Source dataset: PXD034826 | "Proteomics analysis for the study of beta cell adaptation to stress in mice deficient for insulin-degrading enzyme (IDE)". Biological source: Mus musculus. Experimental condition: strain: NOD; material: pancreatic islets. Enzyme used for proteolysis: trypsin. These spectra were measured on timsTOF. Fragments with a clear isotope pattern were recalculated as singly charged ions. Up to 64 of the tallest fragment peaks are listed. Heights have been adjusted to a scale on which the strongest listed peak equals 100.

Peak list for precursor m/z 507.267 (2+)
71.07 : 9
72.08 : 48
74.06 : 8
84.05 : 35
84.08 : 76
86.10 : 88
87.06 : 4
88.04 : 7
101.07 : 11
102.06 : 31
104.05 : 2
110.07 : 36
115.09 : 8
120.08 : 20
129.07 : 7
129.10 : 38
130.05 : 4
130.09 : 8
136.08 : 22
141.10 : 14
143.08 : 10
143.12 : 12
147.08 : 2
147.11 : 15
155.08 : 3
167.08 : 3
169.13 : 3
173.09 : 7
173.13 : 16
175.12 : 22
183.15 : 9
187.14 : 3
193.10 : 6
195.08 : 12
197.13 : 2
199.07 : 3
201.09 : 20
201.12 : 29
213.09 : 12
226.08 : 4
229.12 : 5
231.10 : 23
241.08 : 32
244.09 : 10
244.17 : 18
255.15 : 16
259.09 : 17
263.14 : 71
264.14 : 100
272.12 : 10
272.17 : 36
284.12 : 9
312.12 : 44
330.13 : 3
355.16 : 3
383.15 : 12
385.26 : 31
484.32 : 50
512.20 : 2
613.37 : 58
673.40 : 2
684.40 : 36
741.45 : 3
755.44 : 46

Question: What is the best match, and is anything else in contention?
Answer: EEAAEVLPR
Reliability: 0.99

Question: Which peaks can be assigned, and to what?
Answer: {"72.08": "imm(V)", "84.05": "imm(E-H2O)", "86.10": "imm(L/I)", "102.06": "a(1)", "115.09": "internal AA-CO", "143.08": "internal AA", "173.09": "internal EA-CO", "175.12": "y(1)", "201.09": "internal EA", "201.12": "internal EV-CO", "229.12": "internal EV", "231.10": "a(2)", "241.08": "b(2)-H2O", "255.15": "y(2)-NH3", "259.09": "b(2)", "272.12": "internal EAA", "272.17": "y(2)", "312.12": "b(3)-H2O", "330.13": "b(3)", "383.15": "b(4)-H2O", "385.26": "y(3)", "484.32": "y(4)", "512.20": "b(5)-H2O", "613.37": "y(5)", "684.40": "y(6)", "755.44": "y(7)"}

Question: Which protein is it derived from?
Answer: Receptor-type tyrosine-protein phosphatase-like N (Ptprn, Q60673), residues 558 to 566.